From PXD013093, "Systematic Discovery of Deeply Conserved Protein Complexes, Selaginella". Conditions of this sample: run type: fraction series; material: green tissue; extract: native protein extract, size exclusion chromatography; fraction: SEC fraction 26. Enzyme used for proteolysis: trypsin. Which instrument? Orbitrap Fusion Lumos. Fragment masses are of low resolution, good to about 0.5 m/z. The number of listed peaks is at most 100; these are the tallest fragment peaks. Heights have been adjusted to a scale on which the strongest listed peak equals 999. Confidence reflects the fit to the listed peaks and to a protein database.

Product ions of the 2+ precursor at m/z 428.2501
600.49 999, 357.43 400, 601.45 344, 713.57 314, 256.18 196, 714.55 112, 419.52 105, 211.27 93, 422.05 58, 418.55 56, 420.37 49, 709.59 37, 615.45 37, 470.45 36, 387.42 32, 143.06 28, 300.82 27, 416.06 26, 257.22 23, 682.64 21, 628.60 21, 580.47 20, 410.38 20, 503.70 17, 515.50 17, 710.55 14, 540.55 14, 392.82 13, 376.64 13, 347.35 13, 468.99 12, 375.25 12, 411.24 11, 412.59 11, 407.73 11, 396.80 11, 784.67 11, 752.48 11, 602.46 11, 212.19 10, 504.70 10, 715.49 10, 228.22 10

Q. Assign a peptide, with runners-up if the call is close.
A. AALPQVEK
Confidence: 99%

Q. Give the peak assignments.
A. 600.49 y5, 357.43 y6(2+), 601.45 y5 isotope, 713.57 y6, 256.18 b3, 714.55 y6 isotope, 419.52 precursor-H2O(2+), 709.59 b7, 143.06 b2, 300.82 y5(2+), 710.55 b7 isotope

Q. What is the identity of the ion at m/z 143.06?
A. Identity of m/z 143.06: b2 - the first 2 residues (AA), charge 1+.